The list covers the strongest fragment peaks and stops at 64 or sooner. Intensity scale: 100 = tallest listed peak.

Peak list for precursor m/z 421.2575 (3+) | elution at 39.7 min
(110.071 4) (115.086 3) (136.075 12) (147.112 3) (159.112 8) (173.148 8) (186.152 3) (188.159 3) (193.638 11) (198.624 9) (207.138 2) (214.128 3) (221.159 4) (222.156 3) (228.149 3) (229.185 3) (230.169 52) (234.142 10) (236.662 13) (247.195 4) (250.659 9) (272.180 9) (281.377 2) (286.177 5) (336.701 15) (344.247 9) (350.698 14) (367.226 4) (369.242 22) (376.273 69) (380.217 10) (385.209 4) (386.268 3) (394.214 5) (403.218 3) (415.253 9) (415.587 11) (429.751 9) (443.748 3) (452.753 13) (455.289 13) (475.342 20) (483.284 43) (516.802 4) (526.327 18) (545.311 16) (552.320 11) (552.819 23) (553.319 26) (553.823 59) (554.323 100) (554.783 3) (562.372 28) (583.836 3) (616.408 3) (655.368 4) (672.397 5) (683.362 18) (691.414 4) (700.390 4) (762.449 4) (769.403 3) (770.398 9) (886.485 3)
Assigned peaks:
b1++: 193.64
cleaved tag: 230.17
b2++: 250.66
b3++: 286.18
b4++: 350.70
y1: 376.27
b5-H2O++: 385.21
b1: 386.27
b5++: 394.21
precursor-H2O+++: 415.25
precursor-H2O+++ isotope: 415.59
b6++: 443.75
y2: 475.34
b2-NH3: 483.28
b3-NH3: 554.32
y3: 562.37
a4: 672.40
b4-NH3: 683.36
y4: 691.41
b4: 700.39
y5: 762.45
b5-H2O: 769.40
b5-NH3: 770.40
b6: 886.49
Peptide: [+229.1629]-RNAESVK[+229.1629], probability 99%
Mods: a TMT 6/10/11-plex tag on the N-terminus and a TMT 6/10/11-plex tag on K7; Elemental formula: C48[13C]8H98N14[15N]2O16; Cleavages seen: 6 of 6; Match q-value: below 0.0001; Neutral mass: 1260.751 Da; Order not fixed by the main ion series: none

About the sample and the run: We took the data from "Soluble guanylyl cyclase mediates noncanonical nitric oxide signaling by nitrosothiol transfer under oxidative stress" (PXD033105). The study's record names Mus musculus and Rattus norvegicus. The digest was prepared with trypsin. Source instrument: Q Exactive HF.